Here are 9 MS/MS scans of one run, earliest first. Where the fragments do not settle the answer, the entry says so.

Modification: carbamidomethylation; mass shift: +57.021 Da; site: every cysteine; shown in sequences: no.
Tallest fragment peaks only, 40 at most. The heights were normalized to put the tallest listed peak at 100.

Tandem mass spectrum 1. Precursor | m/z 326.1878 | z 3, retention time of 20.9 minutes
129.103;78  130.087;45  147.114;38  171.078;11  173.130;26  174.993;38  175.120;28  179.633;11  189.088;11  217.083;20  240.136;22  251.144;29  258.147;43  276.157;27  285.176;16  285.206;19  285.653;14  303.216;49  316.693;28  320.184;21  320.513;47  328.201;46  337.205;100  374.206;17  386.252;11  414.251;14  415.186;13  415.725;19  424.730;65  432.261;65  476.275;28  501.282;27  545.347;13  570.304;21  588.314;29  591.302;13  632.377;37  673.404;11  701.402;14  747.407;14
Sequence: RKTDSIEK
Match confidence: fairly high
Identified fragments: [(129.103, "y1-H2O"), (130.087, "y1-NH3"), (147.114, "y1"), (251.144, "b4++"), (258.147, "y2-H2O"), (276.157, "y2"), (285.206, "b2"), (285.653, "b5-H2O++"), (320.184, "prec-H2O+++"), (320.513, "prec-NH3+++"), (386.252, "b3"), (415.725, "b7++"), (476.275, "y4"), (501.282, "b4"), (570.304, "b5-H2O"), (588.314, "b5"), (591.302, "y5"), (673.404, "a6"), (701.402, "b6")]

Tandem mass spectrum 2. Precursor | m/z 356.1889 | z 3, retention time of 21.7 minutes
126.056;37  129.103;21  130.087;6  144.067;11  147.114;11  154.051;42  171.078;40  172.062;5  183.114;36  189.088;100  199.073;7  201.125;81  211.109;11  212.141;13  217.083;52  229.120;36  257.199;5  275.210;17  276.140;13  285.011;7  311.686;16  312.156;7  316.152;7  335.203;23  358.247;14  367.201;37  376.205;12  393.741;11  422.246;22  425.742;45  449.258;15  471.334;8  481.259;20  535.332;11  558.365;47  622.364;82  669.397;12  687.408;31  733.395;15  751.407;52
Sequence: SEVESLM(+15.99)KK
Match confidence: high
Identified fragments: [(129.103, "y1-H2O"), (130.087, "y1-NH3"), (147.114, "y1"), (183.114, "int(SL-H2O)"), (189.088, "a2"), (199.073, "b2-H2O"), (201.125, "int(SL)"), (211.109, "int(EV-H2O)"), (217.083, "b2"), (229.120, "int(EV)"), (257.199, "y2-H2O"), (275.210, "y2"), (276.140, "int(M(+15.99)K)"), (311.686, "y5++"), (316.152, "b3"), (358.247, "y3-CH4SO"), (367.201, "y6-H2O++"), (376.205, "y6++"), (393.741, "y7-CH4SO++"), (422.246, "y3"), (425.742, "y7++"), (471.334, "y4-CH4SO"), (481.259, "y8-H2O++"), (535.332, "y4"), (558.365, "y5-CH4SO"), (622.364, "y5"), (687.408, "y6-CH4SO"), (733.395, "y6-H2O"), (751.407, "y6")]

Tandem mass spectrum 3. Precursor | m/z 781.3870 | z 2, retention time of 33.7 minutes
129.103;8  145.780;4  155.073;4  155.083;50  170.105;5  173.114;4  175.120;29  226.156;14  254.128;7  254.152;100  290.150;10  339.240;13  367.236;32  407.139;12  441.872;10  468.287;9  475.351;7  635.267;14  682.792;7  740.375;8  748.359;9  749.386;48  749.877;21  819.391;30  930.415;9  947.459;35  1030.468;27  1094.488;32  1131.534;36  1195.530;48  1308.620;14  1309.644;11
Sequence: PGVITM(+15.99)QALSEEDR
Match confidence: high
Identified fragments: [(155.083, "b2"), (175.120, "y1"), (226.156, "a3"), (254.152, "b3"), (290.150, "y2"), (339.240, "a4"), (367.236, "b4"), (468.287, "b5"), (635.267, "y5"), (748.359, "y6"), (749.386, "prec-CH4SO++"), (819.391, "y7"), (930.415, "y8-NH3"), (947.459, "y8"), (1094.488, "y9"), (1131.534, "y10-CH4SO"), (1195.530, "y10"), (1308.620, "y11")]

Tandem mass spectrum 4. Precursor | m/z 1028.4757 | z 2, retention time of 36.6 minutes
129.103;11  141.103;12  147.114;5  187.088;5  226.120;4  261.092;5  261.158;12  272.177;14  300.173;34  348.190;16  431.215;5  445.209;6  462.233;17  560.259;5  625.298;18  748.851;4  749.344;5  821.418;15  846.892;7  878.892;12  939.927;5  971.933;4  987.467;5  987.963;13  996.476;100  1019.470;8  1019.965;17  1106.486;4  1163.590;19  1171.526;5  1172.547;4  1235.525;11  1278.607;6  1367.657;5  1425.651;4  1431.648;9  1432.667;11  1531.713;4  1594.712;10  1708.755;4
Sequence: LWMEAM(+15.99)DGREPVYNSNK
Match confidence: high
Identified fragments: [(129.103, "y1-H2O"), (147.114, "y1"), (261.092, "int(ME)"), (261.158, "y2"), (272.177, "a2"), (300.173, "b2"), (348.190, "y3"), (431.215, "b3"), (445.209, "y4-NH3"), (462.233, "y4"), (560.259, "b4"), (625.298, "y5"), (748.851, "y13++"), (821.418, "y7"), (846.892, "y15-CH4SO++"), (878.892, "y15++"), (939.927, "y16-CH4SO++"), (971.933, "y16++"), (996.476, "prec-CH4SO++"), (1019.470, "prec-H2O++"), (1019.965, "prec-NH3++"), (1106.486, "b9"), (1163.590, "y10"), (1171.526, "b10-CH4SO"), (1235.525, "b10"), (1278.607, "y11"), (1367.657, "b12-CH4SO"), (1425.651, "y12"), (1431.648, "b12"), (1594.712, "b13"), (1708.755, "b14")]

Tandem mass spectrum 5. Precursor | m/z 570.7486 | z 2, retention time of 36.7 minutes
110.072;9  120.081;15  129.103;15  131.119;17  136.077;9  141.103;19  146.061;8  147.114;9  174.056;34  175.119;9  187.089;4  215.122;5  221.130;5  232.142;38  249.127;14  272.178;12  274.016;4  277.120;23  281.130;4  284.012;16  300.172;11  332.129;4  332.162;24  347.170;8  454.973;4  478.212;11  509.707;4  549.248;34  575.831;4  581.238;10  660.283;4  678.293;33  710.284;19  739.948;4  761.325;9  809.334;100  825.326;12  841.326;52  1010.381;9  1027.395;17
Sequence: (+42.01)-EQYEAMAEK
Match confidence: low
Identified fragments: [(129.103, "y1-H2O"), (136.077, "imm. Y"), (147.114, "y1")]

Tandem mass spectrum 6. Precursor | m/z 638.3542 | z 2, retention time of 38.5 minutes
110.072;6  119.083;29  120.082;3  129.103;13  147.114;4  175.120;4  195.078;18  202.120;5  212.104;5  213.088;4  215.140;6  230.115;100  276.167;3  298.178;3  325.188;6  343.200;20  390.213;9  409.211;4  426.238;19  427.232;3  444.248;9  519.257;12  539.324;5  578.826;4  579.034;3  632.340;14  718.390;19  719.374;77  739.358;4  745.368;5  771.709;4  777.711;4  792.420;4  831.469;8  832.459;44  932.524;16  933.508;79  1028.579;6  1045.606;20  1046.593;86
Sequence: TQLTISIQ(+0.98)NTR
Match confidence: high
Identified fragments: [(175.120, "y1"), (202.120, "a2"), (212.104, "b2-H2O"), (213.088, "b2-NH3"), (215.140, "int(LT)"), (230.115, "b2"), (276.167, "y2"), (325.188, "b3-H2O"), (343.200, "b3"), (390.213, "y3"), (426.238, "b4-H2O"), (444.248, "b4"), (519.257, "y4"), (539.324, "b5-H2O"), (578.826, "y10-H2O++"), (632.340, "y5"), (719.374, "y6"), (832.459, "y7"), (933.508, "y8"), (1028.579, "y9-H2O"), (1046.593, "y9")]

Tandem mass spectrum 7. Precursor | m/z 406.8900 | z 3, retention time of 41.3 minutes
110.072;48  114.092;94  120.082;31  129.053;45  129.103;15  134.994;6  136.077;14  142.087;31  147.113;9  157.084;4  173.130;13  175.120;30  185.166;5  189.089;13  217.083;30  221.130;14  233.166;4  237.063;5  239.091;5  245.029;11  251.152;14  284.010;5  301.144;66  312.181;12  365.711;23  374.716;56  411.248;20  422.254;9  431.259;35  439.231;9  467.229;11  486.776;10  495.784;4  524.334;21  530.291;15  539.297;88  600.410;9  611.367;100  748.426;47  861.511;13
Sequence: (+42.01)-VSEIHSLVHR
Match confidence: fairly high
Identified fragments: [(110.072, "imm. H"), (114.092, "a1"), (142.087, "b1"), (175.120, "y1"), (189.089, "int(SE-CO)"), (217.083, "int(SE)"), (251.152, "int(IH)"), (312.181, "y2"), (365.711, "y6-H2O++"), (374.716, "y6++"), (411.248, "y3"), (422.254, "y7-H2O++"), (431.259, "y7++"), (467.229, "int(SEIH)"), (486.776, "y8-H2O++"), (495.784, "y8++"), (524.334, "y4"), (530.291, "y9-H2O++"), (539.297, "y9++"), (611.367, "y5"), (748.426, "y6"), (861.511, "y7")]

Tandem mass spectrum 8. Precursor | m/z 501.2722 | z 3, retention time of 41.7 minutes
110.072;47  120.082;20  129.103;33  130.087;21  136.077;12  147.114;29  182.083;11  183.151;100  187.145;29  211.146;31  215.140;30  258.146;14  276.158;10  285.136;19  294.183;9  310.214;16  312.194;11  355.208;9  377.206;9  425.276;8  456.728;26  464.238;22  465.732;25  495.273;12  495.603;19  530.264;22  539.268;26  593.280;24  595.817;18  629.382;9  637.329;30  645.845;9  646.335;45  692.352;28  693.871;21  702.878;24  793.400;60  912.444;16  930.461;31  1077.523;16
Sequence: PLTLFHTVQ(+0.98)STEK
Match confidence: high
Identified fragments: [(110.072, "imm. H"), (120.082, "imm. F"), (129.103, "y1-H2O"), (130.087, "y1-NH3"), (147.114, "y1"), (183.151, "a2"), (187.145, "int(LT-CO)"), (211.146, "b2"), (215.140, "int(LT)"), (258.146, "y2-H2O"), (276.158, "y2"), (285.136, "int(FH)"), (294.183, "b3-H2O"), (312.194, "b3"), (355.208, "b6++"), (377.206, "y3"), (425.276, "b4"), (456.728, "y8-H2O++"), (464.238, "y4"), (465.732, "y8++"), (495.273, "prec-H2O+++"), (495.603, "prec-H2O+++ isotope"), (530.264, "y9-H2O++"), (539.268, "y9++"), (593.280, "y5"), (595.817, "y10++"), (637.329, "y11-H2O++"), (646.335, "y11++"), (692.352, "y6"), (693.871, "y12-H2O++"), (702.878, "y12++"), (793.400, "y7"), (912.444, "y8-H2O"), (930.461, "y8"), (1077.523, "y9")]

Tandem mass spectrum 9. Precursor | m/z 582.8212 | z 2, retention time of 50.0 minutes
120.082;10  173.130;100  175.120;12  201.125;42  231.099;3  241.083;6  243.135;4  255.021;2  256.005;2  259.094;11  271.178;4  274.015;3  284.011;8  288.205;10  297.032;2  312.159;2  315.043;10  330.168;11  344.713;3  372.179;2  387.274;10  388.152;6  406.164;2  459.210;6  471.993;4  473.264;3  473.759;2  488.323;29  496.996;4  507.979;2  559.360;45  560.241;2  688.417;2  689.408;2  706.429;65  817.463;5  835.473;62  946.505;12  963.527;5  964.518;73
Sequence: SLQ(+0.98)EFATVLR
Match confidence: high
Identified fragments: [(120.082, "imm. F"), (173.130, "a2"), (175.120, "y1"), (201.125, "b2"), (231.099, "int(Q(+0.98)E-CO)"), (241.083, "int(Q(+0.98)E-H2O)"), (243.135, "int(LQ(+0.98))"), (259.094, "int(Q(+0.98)E)"), (271.178, "y2-NH3"), (288.205, "y2"), (312.159, "b3-H2O"), (330.168, "b3"), (344.713, "y6-H2O++"), (372.179, "int(LQ(+0.98)E)"), (387.274, "y3"), (388.152, "int(Q(+0.98)EF-H2O)"), (406.164, "int(Q(+0.98)EF)"), (459.210, "b4"), (473.759, "y8-H2O++"), (488.323, "y4"), (559.360, "y5"), (688.417, "y6-H2O"), (689.408, "y6-NH3"), (706.429, "y6"), (817.463, "y7-H2O"), (835.473, "y7"), (946.505, "y8-H2O"), (964.518, "y8")]

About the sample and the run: The biological material was derived from Homo sapiens. Enzyme: trypsin. The technique used to fragment the peptides was HCD.